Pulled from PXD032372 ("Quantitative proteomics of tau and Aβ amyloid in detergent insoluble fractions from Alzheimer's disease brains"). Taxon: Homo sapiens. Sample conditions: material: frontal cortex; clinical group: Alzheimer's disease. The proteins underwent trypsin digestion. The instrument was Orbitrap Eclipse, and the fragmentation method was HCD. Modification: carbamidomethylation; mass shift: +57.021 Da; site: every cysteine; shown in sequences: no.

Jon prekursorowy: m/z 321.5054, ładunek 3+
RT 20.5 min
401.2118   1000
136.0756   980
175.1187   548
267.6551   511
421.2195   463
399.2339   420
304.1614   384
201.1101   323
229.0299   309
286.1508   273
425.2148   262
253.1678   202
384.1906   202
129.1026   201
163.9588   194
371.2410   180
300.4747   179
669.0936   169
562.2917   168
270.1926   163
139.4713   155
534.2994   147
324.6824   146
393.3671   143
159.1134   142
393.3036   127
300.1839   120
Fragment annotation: y1 at 175.1187; y2 at 304.1614; y3 at 401.2118; y3(2+) at 201.1101; y6(2+) at 425.2148; b2 at 270.1926; b3 at 399.2339; b4 at 562.2917; y2-H2O at 286.1508; y3-NH3 at 384.1906; b2-NH3 at 253.1678; a3 at 371.2410; a4 at 534.2994; immonium Y at 136.0756
Putative peptide: IREYPER
Estimated confidence: 0.99
Modified residues: none
Mass error: -3.9 ppm
Intensity explained: 65%
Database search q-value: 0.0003
Protein: YLP motif-containing protein 1 (YLPM1, P49750)
Observed mass: 961.494 Da